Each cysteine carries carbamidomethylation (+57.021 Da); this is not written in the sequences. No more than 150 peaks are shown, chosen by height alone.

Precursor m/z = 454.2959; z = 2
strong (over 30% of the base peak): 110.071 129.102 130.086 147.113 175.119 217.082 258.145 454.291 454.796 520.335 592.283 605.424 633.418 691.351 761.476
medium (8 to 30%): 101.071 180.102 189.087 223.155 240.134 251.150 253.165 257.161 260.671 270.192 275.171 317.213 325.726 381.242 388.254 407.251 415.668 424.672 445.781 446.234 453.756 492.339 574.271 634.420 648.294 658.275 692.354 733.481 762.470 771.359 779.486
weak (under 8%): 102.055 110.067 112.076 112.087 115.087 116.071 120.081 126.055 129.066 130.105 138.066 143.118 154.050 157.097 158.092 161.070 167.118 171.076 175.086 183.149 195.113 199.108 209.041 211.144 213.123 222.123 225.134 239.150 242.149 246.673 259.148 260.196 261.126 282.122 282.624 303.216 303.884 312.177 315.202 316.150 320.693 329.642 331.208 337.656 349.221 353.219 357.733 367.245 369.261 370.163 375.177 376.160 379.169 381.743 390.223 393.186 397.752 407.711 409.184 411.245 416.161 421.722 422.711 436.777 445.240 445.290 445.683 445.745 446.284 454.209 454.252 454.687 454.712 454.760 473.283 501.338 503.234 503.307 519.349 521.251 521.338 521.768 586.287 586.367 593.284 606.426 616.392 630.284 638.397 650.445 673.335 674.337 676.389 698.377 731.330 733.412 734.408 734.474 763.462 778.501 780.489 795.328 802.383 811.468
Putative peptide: LRHLLQK (95%)
Molecular formula: C41H74N14O9
Monoisotopic mass: 906.5763 Da
Mass error: +1.0 ppm
Backbone bonds with an ion: 6 of 6
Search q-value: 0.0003
Fragment matches:
Imm-Q: 101.071
Imm-H: 110.071
Imm-R-NH3: 112.087
y1-H2O: 129.102
y1-NH3: 130.086
y1-H2O isotope: 130.105
y1: 147.113
b2-NH3: 253.165
y2-H2O: 257.161
y2-NH3: 258.145
y2-NH3 isotope: 259.148
b4++: 260.671
b2: 270.192
y2: 275.171
b5++: 317.213
b6++: 381.242
b6++ isotope: 381.743
y3: 388.254
b3-NH3: 390.223
y6++: 397.752
b3: 407.251
parent-H2O++: 445.290
parent-NH3++: 445.781
parent-NH3++ isotope: 446.284
parent++: 454.291
a4: 492.339
y4: 501.338
b4-NH3: 503.307
b4: 520.335
b4 isotope: 521.338
a5: 605.424
a5 isotope: 606.426
b5-NH3: 616.392
b5: 633.418
b5 isotope: 634.420
y5: 638.397
a6: 733.481
b6: 761.476

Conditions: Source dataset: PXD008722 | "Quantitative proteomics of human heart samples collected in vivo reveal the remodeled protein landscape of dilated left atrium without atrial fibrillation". The sample under study is from Homo sapiens. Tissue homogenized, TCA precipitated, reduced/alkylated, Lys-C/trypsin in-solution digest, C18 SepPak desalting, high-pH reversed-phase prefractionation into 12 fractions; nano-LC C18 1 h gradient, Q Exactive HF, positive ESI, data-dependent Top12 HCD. Digest: trypsin. Fragment ions were generated by HCD.